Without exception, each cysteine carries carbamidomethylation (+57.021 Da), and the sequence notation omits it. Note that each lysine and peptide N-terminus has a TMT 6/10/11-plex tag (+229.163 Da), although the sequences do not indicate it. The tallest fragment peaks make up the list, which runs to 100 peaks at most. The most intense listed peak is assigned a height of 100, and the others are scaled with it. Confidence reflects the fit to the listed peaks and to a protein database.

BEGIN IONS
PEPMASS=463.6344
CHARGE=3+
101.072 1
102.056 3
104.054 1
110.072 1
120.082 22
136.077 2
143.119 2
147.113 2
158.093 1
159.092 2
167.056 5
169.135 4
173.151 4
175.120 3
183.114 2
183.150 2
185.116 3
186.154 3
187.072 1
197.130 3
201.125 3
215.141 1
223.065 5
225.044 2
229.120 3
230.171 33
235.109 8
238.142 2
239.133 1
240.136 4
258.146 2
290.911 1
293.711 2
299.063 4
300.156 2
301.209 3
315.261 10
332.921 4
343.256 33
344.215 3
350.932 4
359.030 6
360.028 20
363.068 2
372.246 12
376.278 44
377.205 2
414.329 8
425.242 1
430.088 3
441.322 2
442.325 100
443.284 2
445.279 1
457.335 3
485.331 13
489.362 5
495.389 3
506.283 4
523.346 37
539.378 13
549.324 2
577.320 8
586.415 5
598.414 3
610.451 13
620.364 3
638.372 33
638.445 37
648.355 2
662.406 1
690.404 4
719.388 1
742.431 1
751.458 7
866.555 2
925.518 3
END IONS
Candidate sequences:
1. LVPVIDFK	99%
Elemental formula: C62[13C]8H115N11[15N]2O15; Mass error: -2.2 ppm; Explained intensity: 68%; Bond coverage: 7 of 7; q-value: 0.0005; Protein's organism: Cupriavidus necator
Fragment annotation: {"imm. F": 120.082, "internal VP-CO": 169.135, "internal VP": 197.130, "internal ID-CO": 201.125, "internal ID": 229.120, "intact tag": 230.171, "a1": 315.261, "b1": 343.256, "y1": 376.278, "a2": 414.329, "internal PVID": 425.242, "b2": 442.325, "y2": 523.346, "b3": 539.378, "a4": 610.451, "y3-H2O": 620.364, "y3": 638.372, "b4": 638.445, "y4": 751.458, "b6": 866.555}

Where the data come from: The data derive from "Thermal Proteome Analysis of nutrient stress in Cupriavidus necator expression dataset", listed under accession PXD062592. The specimen is from Cupriavidus necator H16. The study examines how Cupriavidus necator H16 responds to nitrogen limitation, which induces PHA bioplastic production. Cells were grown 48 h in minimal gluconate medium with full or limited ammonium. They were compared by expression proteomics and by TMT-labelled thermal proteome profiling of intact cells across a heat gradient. Experimental condition: strain: H16; material: cells. The digest was prepared with trypsin. Tandem mass spectra were obtained on Q Exactive. Multiply charged fragments may be listed at their singly charged m/z, since the data were charge-deconvoluted.